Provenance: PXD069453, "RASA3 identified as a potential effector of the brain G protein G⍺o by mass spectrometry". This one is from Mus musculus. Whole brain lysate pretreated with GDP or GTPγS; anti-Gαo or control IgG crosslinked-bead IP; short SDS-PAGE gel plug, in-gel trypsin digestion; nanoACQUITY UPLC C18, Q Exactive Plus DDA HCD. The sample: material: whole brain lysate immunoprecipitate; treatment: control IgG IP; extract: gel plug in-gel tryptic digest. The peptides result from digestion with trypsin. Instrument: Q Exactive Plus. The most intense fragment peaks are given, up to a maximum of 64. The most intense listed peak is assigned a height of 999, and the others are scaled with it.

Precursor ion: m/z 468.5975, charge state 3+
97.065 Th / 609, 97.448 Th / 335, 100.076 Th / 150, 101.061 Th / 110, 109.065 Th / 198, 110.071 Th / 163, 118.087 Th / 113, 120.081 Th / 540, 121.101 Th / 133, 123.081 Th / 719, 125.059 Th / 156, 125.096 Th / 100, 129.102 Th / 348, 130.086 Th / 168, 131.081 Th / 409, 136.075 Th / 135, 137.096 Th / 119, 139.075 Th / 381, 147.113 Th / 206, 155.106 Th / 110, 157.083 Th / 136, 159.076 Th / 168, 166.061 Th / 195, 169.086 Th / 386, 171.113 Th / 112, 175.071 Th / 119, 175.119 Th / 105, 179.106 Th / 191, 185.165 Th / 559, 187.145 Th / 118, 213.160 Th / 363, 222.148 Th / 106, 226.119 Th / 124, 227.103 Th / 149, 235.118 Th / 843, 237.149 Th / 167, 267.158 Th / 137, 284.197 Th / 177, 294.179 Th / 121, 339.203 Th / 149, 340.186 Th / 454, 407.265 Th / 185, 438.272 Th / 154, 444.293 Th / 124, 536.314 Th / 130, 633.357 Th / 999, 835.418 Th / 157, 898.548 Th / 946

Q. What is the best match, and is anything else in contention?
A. IVAATLSDPELFK (0.99)

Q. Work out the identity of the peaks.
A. 120.081 [immonium F], 129.102 [y1-18], 130.086 [y1-17], 147.113 [y1], 185.165 [a2], 213.160 [b2], 284.197 [b3], 294.179 [y2], 340.186 [internal PEL], 407.265 [y3], 438.272 [b5-18], 536.314 [y4], 633.357 [y5], 835.418 [y7]